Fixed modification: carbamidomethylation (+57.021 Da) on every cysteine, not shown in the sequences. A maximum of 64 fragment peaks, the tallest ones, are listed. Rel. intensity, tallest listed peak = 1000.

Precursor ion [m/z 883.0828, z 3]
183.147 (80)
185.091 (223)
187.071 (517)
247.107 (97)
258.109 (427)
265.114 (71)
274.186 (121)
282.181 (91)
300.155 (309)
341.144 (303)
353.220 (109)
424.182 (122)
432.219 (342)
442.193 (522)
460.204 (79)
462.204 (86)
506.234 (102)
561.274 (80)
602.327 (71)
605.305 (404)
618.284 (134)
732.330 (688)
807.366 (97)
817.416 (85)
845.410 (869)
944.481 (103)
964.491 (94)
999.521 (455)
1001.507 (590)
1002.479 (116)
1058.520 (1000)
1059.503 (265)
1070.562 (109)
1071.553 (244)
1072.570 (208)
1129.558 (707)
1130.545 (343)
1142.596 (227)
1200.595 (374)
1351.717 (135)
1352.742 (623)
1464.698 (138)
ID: DAATTPGSYGVYTYAAGGVINADQER
Estimated confidence: 99%
Modifications: none
Formula: C114H171N31O42
Intensity explained: 60%
Observed mass: 2646.227 Da
Ions assigned:
183.147 (80) none
185.091 (223) none
187.071 (517) b2
247.107 (97) none
258.109 (427) b3
265.114 (71) none
274.186 (121) none
282.181 (91) none
300.155 (309) int TTP
341.144 (303) b4-H2O
353.220 (109) none
424.182 (122) none
432.219 (342) y3
442.193 (522) b5-H2O
460.204 (79) b5
462.204 (86) none
506.234 (102) none
561.274 (80) none
602.327 (71) none
605.305 (404) none
618.284 (134) y5
732.330 (688) y6
807.366 (97) none
817.416 (85) none
845.410 (869) y7
944.481 (103) y8
964.491 (94) none
999.521 (455) none
1001.507 (590) y9
1002.479 (116) none
1058.520 (1000) y10
1059.503 (265) none
1070.562 (109) none
1071.553 (244) none
1072.570 (208) none
1129.558 (707) y11
1130.545 (343) none
1142.596 (227) none
1200.595 (374) y12
1351.717 (135) none
1352.742 (623) none
1464.698 (138) y14
Probable co-eluting peptide: RSFDVPPPVLDDESEFSQVNDVR, charge 3, m/z 883.09; its peaks: y2 274.19, b4 506.23, y5 602.33, b5 605.31, y7 817.42

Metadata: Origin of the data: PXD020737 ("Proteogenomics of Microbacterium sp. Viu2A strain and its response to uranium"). organism=Microbacterium sp. Conditions of this sample: strain: Viu2A. enzyme=trypsin. Instrument: Q Exactive HF.